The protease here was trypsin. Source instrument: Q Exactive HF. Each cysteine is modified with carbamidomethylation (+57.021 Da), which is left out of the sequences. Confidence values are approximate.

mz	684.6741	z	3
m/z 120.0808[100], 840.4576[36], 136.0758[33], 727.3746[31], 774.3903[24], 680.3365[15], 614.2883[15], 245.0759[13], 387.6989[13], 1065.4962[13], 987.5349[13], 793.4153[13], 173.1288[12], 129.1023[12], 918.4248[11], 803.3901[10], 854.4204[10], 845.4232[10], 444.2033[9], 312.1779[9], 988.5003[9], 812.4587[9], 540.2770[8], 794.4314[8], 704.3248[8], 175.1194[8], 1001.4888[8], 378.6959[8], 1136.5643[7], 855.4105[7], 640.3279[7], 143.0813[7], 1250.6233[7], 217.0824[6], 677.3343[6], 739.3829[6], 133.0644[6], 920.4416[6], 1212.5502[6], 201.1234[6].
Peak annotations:
| m/z | ion |
|---|---|
| 444.2033 | y3 |
| 1212.5502 | y9 |
| 614.2883 | b5 |
| 727.3746 | b6 |
| 840.4576 | b7 |
| 129.1023 | y1-H2O |
| 812.4587 | a7 |
| 120.0808 | immonium F |
Proposed sequence: QREEALILFDVFM[Oxidation]HCK, probable
Chemical formula: C91H142N24O26S2
Monoisotopic mass: 2050.9969 Da
Precursor mass error: +1.8 ppm
Cleavages seen: 4 of 15
Residues whose order the peaks leave open: Q1-A5, L8-M13, H14-K16